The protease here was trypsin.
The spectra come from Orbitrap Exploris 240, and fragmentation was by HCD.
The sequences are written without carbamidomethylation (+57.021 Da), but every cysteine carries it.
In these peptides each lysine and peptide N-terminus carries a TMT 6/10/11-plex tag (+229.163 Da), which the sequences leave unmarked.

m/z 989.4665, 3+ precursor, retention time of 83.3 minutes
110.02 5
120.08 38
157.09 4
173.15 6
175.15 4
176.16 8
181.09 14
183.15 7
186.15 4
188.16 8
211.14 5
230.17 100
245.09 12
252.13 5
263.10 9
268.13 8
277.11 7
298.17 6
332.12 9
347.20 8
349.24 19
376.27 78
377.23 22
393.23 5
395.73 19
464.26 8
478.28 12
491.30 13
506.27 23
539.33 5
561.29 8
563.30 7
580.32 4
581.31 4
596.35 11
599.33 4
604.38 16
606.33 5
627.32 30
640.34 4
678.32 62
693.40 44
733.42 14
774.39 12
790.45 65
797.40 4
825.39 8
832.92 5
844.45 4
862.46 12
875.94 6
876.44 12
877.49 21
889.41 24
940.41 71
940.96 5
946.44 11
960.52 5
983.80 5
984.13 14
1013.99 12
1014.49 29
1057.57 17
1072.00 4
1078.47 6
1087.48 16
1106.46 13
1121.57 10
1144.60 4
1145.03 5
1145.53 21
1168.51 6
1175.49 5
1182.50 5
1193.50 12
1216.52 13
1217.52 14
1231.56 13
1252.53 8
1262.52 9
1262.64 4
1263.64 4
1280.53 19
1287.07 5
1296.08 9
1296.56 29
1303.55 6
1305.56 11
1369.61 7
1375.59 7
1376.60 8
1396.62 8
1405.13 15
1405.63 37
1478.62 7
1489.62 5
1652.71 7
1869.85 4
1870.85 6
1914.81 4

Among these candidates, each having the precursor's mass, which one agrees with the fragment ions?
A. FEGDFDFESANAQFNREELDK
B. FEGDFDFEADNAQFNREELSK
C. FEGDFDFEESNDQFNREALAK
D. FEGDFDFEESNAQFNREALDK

The answer is A.

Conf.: secure, 99%
Peak labels: imm F 120.08, intact tag 230.17, a1+ 349.24, y1+ 376.27, b1+ 377.23, a2+ 478.28, y2+ 491.30, b2+ 506.27, b3+ 563.30, y3+ 604.38, y8++ 640.34, b4+ 678.32, y4+ 733.42, b5+ 825.39, y5-H2O+ 844.45, y5+ 862.46, y13++ 875.94, y13++ 13C 876.44, b6+ 940.41, p-NH3+++ 983.80, p-NH3+++ 13C 984.13, y15++ 1013.99, y15++ 13C 1014.49, b7+ 1087.48, y17++ 1145.03, b8+ 1216.52, b8+ 13C 1217.52, y8-NH3+ 1262.64, y8-NH3+ 13C 1263.64, b9+ 1303.55